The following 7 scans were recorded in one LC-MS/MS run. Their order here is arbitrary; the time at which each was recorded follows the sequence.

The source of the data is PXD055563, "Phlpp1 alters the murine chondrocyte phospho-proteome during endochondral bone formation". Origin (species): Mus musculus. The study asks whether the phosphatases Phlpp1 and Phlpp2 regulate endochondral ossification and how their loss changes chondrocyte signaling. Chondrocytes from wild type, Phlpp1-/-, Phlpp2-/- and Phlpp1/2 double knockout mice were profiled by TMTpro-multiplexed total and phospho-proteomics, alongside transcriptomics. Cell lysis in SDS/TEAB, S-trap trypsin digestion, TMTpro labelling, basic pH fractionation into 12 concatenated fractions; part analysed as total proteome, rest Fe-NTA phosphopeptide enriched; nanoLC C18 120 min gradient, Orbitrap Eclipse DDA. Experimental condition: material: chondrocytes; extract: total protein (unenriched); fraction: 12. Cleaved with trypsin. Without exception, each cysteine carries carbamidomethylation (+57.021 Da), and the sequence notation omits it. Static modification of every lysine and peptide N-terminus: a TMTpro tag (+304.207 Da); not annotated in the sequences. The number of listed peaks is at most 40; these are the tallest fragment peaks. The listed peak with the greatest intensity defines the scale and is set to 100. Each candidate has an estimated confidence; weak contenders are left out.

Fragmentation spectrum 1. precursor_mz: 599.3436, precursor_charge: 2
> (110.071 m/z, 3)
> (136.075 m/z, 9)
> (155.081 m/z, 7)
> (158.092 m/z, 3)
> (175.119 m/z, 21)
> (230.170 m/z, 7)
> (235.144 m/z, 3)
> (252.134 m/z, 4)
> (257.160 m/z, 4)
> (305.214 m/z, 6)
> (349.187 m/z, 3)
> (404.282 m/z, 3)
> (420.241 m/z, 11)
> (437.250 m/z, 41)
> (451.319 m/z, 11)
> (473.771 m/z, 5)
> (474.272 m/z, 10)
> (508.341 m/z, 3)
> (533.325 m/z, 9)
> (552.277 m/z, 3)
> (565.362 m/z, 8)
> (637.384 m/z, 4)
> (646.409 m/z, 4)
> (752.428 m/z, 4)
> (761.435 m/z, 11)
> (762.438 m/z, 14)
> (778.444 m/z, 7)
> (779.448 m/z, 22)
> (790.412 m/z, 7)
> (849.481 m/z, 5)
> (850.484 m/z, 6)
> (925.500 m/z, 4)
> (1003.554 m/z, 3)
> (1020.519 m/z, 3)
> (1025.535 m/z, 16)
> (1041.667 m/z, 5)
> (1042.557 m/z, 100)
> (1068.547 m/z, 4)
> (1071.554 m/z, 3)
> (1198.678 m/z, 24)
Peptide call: DLIDYVR [very strong, 99%]
Assigned peaks: imm(Y) at 136.075; y1-17 at 158.092; y1 at 175.119; y2-17 at 257.160; tag ion at 305.214; b1 at 420.241; y3 at 437.250; b2 at 533.325; y4 at 552.277; b3 at 646.409; b4 at 761.435; y6 at 778.444
Elution time: 84.2 minutes

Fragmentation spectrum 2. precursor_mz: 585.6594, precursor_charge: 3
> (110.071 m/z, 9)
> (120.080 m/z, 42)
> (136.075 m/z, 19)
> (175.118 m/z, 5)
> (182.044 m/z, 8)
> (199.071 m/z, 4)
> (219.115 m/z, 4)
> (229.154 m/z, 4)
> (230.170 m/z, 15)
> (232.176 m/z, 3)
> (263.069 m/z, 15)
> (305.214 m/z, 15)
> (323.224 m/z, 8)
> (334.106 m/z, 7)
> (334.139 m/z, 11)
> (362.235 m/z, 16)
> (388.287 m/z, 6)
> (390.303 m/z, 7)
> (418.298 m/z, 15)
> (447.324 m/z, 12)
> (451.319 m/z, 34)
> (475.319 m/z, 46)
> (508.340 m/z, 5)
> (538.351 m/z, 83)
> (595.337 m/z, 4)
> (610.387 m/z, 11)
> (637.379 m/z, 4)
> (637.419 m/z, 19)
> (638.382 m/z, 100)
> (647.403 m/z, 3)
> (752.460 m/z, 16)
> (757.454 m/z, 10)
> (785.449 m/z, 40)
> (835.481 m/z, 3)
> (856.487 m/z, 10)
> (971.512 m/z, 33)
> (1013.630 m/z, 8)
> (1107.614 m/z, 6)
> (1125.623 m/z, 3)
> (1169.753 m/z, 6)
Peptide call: GIYFADM[Oxidation]VSK [very strong, 99%]
Assigned peaks: imm(F) at 120.080; imm(Y) at 136.075; int. FA at 219.115; int. DM[Oxidation] at 263.069; tag ion at 305.214; int. ADM[Oxidation] at 334.106; int. FAD at 334.139; b1 at 362.235; a2 at 447.324; y1 at 451.319; b2 at 475.319; y2 at 538.351; a3 at 610.387; y3 at 637.419; b3 at 638.382; a4 at 757.454; b4 at 785.449; y5-64 at 835.481; b5 at 856.487; b6 at 971.512
Elution time: 84.7 minutes

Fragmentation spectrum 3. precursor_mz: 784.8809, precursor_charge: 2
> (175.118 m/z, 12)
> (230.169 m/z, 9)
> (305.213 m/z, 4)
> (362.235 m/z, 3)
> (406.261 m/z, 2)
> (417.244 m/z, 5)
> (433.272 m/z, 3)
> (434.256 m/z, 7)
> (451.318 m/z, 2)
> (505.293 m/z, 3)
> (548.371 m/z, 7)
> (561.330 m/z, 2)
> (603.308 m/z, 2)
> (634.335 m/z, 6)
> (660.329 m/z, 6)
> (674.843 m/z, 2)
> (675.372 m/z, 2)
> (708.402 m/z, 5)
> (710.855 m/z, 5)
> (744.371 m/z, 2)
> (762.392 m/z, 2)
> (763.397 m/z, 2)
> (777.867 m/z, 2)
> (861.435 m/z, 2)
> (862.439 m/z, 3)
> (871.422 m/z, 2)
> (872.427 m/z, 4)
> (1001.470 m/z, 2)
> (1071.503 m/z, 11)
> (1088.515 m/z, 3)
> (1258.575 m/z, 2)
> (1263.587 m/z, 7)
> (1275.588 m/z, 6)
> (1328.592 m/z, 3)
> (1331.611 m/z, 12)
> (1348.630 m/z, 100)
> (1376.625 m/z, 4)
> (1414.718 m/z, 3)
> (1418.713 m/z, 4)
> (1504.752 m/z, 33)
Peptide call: EAEQM[Oxidation]GGELER [very strong, 99%]
Assigned peaks: y1 at 175.118; tag ion at 305.213; a1 at 406.261; y3 at 417.244; b1 at 434.256; b2 at 505.293; y5 at 603.308; b3 at 634.335; y6 at 660.329; b4 at 762.392; y8-64 at 871.422; y10-64 at 1071.503; b8-64 at 1088.515; b10-18 at 1376.625
Likely also present: GAQNADCPK [z=2] - b2 at 433.272; y1 at 451.318; y2 at 548.371; b3 at 561.330; b4 at 675.372; y3 at 708.402; b6 at 861.435
Elution time: 35.1 minutes

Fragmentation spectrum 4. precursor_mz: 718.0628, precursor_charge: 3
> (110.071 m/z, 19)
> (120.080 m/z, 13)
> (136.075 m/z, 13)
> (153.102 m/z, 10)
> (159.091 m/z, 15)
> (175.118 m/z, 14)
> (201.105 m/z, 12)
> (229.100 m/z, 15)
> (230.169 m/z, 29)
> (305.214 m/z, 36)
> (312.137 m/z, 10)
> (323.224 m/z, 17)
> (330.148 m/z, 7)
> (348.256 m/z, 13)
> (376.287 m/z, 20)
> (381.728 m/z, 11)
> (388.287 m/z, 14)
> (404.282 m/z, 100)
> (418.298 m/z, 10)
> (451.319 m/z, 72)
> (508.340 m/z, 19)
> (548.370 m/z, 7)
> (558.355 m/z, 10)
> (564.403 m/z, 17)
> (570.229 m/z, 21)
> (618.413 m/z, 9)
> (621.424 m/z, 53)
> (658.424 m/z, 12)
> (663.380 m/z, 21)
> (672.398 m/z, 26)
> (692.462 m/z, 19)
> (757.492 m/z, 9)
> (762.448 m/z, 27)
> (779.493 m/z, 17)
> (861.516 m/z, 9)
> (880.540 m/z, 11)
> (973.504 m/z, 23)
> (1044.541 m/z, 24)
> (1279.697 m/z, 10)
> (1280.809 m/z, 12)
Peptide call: VPGNWDAPMTSAGLK [very strong, 99%]
Assigned peaks: imm(W) at 159.091; int. PM-28 at 201.105; int. PM at 229.100; tag ion at 305.214; int. PMT-18 at 312.137; int. PMT at 330.148; a1 at 376.287; b1 at 404.282; y1 at 451.319; b3 at 558.355; y2 at 564.403; int. PGNWD at 570.229; y3 at 621.424; b4 at 672.398; y4 at 692.462; y5 at 779.493; y6 at 880.540; b6 at 973.504; b7 at 1044.541
Elution time: 95.1 minutes

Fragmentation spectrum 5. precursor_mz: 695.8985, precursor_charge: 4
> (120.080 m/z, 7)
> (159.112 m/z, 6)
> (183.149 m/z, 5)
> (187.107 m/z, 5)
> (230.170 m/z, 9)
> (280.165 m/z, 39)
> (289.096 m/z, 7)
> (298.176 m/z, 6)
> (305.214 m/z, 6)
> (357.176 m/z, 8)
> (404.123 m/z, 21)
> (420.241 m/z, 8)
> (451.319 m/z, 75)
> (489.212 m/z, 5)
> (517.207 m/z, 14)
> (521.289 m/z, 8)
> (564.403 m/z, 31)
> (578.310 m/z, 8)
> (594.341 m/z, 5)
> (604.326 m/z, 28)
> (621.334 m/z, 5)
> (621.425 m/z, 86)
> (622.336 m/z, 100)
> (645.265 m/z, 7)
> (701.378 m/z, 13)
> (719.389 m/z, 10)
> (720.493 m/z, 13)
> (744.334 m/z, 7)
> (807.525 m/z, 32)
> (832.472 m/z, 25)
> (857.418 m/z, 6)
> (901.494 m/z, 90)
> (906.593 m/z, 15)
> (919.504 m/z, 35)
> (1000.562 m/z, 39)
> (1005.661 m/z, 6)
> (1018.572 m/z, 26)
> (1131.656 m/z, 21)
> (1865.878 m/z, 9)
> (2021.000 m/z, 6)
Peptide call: DTTPLSVLCGADIQVVSVGIK [very strong, 99%]
Assigned peaks: int. SV-28 at 159.112; int. SV at 187.107; int. PLS-18 at 280.165; int. CGA at 289.096; int. PLS at 298.176; tag ion at 305.214; int. DIQ at 357.176; int. CGAD at 404.123; b1 at 420.241; y1 at 451.319; b2 at 521.289; y2 at 564.403; a3 at 594.341; b3-18 at 604.326; y3 at 621.425; b3 at 622.336; b4-18 at 701.378; b4 at 719.389; y4 at 720.493; y5 at 807.525; b5 at 832.472; b6-18 at 901.494; y6 at 906.593; b6 at 919.504; b7-18 at 1000.562; y7 at 1005.661; b7 at 1018.572; b8 at 1131.656
Elution time: 120.3 minutes

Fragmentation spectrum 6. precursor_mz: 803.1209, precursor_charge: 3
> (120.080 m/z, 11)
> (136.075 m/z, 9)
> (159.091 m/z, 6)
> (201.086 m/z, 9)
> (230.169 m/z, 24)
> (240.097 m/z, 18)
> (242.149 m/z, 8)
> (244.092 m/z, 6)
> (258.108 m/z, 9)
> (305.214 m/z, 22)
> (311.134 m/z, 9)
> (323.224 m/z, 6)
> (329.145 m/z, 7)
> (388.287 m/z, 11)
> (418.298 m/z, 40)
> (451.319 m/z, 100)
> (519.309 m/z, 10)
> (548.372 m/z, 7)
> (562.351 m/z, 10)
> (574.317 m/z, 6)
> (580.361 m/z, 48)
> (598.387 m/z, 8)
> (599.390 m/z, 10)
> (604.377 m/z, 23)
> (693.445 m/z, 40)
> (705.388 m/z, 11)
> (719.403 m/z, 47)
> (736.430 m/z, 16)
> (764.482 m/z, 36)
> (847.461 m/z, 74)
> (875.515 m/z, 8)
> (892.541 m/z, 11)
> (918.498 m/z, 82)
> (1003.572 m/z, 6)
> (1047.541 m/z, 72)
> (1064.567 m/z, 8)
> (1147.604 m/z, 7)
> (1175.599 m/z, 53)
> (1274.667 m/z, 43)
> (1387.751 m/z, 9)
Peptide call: LWDQAEQVLQQALEK [very strong, 99%]
Assigned peaks: imm(W) at 159.091; int. AE at 201.086; int. EQ-18 at 240.097; int. LQ at 242.149; int. DQ at 244.092; int. EQ at 258.108; tag ion at 305.214; int. QAE-18 at 311.134; int. QAE at 329.145; b1 at 418.298; y1 at 451.319; y2-18 at 562.351; y2 at 580.361; b2 at 604.377; y3 at 693.445; b3 at 719.403; y10-18^2 at 736.430; y4 at 764.482; b4 at 847.461; y5-17 at 875.515; y5 at 892.541; b5 at 918.498; y6-17 at 1003.572; b6 at 1047.541; a7 at 1147.604; b7 at 1175.599; b8 at 1274.667; b9 at 1387.751
Elution time: 130.0 minutes

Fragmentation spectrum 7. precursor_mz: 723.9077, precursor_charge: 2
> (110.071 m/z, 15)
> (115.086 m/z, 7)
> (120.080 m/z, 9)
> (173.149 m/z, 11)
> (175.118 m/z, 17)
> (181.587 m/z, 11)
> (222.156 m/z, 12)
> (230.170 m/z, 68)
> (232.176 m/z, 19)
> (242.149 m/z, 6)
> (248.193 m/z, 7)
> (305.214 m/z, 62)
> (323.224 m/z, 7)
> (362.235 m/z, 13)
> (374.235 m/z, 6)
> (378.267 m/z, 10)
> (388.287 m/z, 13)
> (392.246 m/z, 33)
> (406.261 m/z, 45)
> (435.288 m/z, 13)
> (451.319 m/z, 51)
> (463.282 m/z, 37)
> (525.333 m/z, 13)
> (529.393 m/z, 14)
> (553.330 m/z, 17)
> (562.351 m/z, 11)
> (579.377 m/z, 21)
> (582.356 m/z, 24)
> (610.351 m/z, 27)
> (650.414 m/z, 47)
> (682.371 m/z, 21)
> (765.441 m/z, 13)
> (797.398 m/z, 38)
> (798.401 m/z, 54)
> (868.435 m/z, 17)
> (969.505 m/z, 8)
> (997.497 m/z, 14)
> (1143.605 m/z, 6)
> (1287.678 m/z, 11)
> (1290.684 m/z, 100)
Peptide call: TFEDAQK [very strong, 99%]
Assigned peaks: imm(F) at 120.080; tag ion at 305.214; a1 at 378.267; b1 at 406.261; y1 at 451.319; a2 at 525.333; b2 at 553.330; y2-17 at 562.351; y2 at 579.377; y3 at 650.414; b3 at 682.371; y4 at 765.441; b4 at 797.398; b5 at 868.435
Elution time: 54.7 minutes